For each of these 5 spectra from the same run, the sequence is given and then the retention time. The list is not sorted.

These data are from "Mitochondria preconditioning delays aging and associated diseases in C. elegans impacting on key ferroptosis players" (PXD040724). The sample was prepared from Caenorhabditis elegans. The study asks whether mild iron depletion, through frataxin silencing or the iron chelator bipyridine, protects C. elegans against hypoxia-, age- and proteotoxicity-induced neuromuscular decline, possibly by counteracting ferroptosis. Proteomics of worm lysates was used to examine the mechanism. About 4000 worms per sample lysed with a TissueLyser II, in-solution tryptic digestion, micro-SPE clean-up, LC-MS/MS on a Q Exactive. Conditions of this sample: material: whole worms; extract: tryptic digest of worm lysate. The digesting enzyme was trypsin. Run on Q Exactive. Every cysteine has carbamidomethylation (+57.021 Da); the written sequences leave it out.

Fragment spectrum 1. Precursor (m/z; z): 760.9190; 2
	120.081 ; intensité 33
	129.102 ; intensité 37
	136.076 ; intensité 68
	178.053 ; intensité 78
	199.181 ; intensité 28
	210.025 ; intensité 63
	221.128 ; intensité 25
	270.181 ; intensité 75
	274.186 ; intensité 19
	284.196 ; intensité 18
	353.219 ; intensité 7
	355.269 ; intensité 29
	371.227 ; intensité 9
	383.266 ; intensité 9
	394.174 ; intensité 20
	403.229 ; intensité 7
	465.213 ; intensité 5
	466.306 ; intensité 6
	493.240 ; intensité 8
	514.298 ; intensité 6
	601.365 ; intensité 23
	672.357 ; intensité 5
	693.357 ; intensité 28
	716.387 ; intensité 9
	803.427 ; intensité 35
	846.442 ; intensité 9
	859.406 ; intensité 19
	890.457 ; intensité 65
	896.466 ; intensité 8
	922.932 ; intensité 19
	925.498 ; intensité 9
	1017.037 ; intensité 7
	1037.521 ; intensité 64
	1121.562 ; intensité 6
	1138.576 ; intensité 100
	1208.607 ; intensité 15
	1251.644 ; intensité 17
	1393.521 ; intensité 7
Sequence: VGIITFSSDVVEVR
ID confidence: firm, 99%
Marked peaks: 120.081 -> imm F; 129.102 -> a2; 270.181 -> b3; 274.186 -> y2; 284.196 -> GII internal; 355.269 -> a4; 383.266 -> b4; 403.229 -> y3; 466.306 -> b5-18; 601.365 -> y5; 716.387 -> y6; 803.427 -> y7; 890.457 -> y8; 1037.521 -> y9; 1121.562 -> y10-17; 1138.576 -> y10; 1251.644 -> y11
RT: 127.6 min

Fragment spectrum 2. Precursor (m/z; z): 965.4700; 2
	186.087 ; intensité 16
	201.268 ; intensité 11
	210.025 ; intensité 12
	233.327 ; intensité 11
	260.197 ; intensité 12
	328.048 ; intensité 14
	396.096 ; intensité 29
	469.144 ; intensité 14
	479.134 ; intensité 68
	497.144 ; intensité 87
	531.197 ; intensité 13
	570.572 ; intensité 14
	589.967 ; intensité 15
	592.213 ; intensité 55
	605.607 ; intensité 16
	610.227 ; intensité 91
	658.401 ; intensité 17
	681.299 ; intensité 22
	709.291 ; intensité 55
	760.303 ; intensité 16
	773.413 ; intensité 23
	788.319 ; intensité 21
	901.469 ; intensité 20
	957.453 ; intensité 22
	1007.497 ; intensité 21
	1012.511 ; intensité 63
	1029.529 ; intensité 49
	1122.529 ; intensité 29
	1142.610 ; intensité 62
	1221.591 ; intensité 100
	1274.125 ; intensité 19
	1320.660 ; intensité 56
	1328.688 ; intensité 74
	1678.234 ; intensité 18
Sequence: ANEDTAWIQQDQNGVLK
ID confidence: firm, 99%
Marked peaks: 186.087 -> b2; 260.197 -> y2; 531.197 -> b5; 773.413 -> y7; 788.319 -> b7; 901.469 -> y8; 1012.511 -> y9-17; 1029.529 -> y9; 1142.610 -> y10; 1328.688 -> y11
RT: 93.4 min

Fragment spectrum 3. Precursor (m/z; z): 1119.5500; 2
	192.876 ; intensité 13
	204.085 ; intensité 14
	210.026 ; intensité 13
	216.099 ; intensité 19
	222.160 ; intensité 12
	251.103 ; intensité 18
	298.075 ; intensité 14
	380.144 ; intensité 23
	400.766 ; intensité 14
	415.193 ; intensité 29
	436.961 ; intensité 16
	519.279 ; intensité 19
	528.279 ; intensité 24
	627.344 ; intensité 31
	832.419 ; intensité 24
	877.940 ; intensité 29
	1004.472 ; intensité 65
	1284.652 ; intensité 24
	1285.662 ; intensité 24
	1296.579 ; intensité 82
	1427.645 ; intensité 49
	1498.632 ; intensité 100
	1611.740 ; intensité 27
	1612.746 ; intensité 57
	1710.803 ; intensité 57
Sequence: TNQAIVIAMYEGDNAQSASVR
ID confidence: firm, 99%
Marked peaks: 216.099 -> b2; 415.193 -> b4; 519.279 -> y5; 528.279 -> b5; 627.344 -> b6; 832.419 -> y8; 1004.472 -> y10; 1296.579 -> y12; 1427.645 -> y13; 1498.632 -> y14; 1611.740 -> y15; 1710.803 -> y16
RT: 108.0 min

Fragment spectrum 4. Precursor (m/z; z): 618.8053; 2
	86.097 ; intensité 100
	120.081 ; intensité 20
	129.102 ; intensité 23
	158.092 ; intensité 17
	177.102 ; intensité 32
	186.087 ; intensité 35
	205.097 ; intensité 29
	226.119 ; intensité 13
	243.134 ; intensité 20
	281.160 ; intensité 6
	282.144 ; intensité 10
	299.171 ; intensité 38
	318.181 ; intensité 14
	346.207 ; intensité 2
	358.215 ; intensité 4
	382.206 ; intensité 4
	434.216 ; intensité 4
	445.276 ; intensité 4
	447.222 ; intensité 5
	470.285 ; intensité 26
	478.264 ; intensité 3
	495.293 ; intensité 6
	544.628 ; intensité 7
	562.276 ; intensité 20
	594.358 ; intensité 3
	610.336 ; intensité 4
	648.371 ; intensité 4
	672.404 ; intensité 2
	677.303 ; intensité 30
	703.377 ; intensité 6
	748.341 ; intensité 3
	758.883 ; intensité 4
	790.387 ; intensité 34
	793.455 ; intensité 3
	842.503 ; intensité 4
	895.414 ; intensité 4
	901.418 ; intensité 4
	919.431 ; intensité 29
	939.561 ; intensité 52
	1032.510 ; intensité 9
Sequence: GFLELDQQMR
ID confidence: firm, 99%
Marked peaks: 86.097 -> imm L/I; 120.081 -> imm F; 158.092 -> y1-17; 177.102 -> a2; 205.097 -> b2; 243.134 -> LE internal; 318.181 -> b3; 434.216 -> y3; 447.222 -> b4; 562.276 -> y4; 677.303 -> y5; 790.387 -> y6; 901.418 -> y7-18; 919.431 -> y7; 1032.510 -> y8
RT: 100.0 min

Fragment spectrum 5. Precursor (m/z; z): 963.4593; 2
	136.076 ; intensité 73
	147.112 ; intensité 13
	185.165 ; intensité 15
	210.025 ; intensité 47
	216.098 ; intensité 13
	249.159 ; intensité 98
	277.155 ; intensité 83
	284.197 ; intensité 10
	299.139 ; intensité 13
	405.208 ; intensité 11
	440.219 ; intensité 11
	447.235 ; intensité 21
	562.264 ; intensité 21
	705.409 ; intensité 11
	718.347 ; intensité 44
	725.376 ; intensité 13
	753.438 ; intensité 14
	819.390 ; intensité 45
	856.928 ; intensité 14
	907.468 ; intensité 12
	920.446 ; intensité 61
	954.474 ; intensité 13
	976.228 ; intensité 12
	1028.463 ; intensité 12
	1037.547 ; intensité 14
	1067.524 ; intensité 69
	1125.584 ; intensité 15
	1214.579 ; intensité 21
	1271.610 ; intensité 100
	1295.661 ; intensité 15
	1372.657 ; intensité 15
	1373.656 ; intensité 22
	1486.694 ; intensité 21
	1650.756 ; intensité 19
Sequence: IYYNTGFFTTGVDNWK
ID confidence: firm, 99%
Marked peaks: 136.076 -> imm Y; 147.112 -> y1; 216.098 -> NT internal; 249.159 -> a2; 277.155 -> b2; 440.219 -> b3; 447.235 -> y3; 562.264 -> y4; 718.347 -> y6; 819.390 -> y7; 920.446 -> y8; 1067.524 -> y9; 1214.579 -> y10; 1271.610 -> y11; 1372.657 -> y12; 1373.656 -> y12 13C; 1486.694 -> y13
RT: 138.3 min